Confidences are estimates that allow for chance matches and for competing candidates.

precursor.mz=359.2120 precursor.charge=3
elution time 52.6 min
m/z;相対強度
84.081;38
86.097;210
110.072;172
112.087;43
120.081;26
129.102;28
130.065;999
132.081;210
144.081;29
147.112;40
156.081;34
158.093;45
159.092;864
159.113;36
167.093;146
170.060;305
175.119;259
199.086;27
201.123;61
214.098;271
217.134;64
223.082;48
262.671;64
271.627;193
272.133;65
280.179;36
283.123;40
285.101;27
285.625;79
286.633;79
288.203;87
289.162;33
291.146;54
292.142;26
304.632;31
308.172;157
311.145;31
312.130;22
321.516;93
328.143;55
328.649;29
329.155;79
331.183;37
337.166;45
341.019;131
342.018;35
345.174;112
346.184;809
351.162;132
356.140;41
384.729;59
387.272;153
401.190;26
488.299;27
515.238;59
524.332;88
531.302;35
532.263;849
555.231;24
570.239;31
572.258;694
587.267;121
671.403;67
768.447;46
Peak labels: y(1) +R = 175.12 | y(2) +I = 288.20 | y(3) +V = 387.27 | y(4) +H = 524.33 | y(4)++ = 262.67 | y(5) +F = 671.40 | y(6) +P = 768.45 | y(6)++ = 384.73 | y(7)+++ +H(cam) = 321.52 | b(2) +LH(cam) = 308.17 | y(1)-NH3 = 158.09 | a(2) = 280.18 | immonium L/I = 86.10 | immonium H = 110.07 | immonium R-NH3 = 112.09 | immonium F = 120.08
Putative peptide: LH(cam)PFHVIR (medium, 65%); (cam)-LHPFHVIR (very low, 10%)
These differ only in where the modification sits.
Measured neutral mass: 1074.614 Da

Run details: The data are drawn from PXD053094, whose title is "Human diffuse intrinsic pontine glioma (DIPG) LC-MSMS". organism=Homo sapiens. Proteolysis was carried out with trypsin. Mass spectrometer Q Exactive HF, fragmentation HCD.